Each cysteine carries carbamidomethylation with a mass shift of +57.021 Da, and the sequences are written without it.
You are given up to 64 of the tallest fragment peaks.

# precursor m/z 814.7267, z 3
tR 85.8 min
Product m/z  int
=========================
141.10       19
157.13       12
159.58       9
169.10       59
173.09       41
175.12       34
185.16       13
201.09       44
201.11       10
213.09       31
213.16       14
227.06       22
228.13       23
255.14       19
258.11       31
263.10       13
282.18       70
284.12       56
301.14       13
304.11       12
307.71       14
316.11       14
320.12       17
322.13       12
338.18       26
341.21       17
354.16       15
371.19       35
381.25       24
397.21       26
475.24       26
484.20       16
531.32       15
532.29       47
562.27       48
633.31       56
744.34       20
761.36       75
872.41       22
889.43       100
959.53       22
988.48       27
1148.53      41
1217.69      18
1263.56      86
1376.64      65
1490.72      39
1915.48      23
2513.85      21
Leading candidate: AEDPALVQELLDCVQQASHYR
Posterior probability: 0.99
Alternative assignments: none close
Modified residues: only the fixed ones; Elemental formula: C104H164N30O36S; Calculated mass: 2441.1645 Da; Mass error: -2.6 ppm; Share of listed intensity explained: 74%; Bonds covered: 14 of 20; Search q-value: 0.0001; From protein: H/ACA ribonucleoprotein complex subunit 2 (MMYC01_200362, A0A175WJI6); Protein positions: 13-33; Residues the ladder does not order: A1-E2, P4-A5, L6-L10
Peak identities: int PA-CO = 141.10, int PA = 169.10, a2 = 173.09, y1 = 175.12, int LV-CO = 185.16, b2 = 201.09, int DP = 213.09, int LV = 213.16, int VQ = 228.13, int QE = 258.11, int PAL = 282.18, int DPA = 284.12, b3 = 316.11, y2 = 338.18, int QEL = 371.19, int PALV = 381.25, y3 = 475.24, b5 = 484.20, y4 = 562.27, y5 = 633.31, y6-NH3 = 744.34, y6 = 761.36, y7-NH3 = 872.41, y7 = 889.43, y8 = 988.48, y9 = 1148.53, y10 = 1263.56, y11 = 1376.64

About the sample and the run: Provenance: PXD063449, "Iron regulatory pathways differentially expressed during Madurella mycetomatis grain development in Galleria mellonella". The sample was prepared from Madurella mycetomatis. The sample: strain: MM55; material: mycelia; treatment: iron limitation; time: 7 days; medium: iron-deplete yeast nitrogen base with glucose and glutamine, pH 6.5; extract: SDS lysate, FASP tryptic digest. The protease used was trypsin. Spectra from Q Exactive, fragmentation method HCD.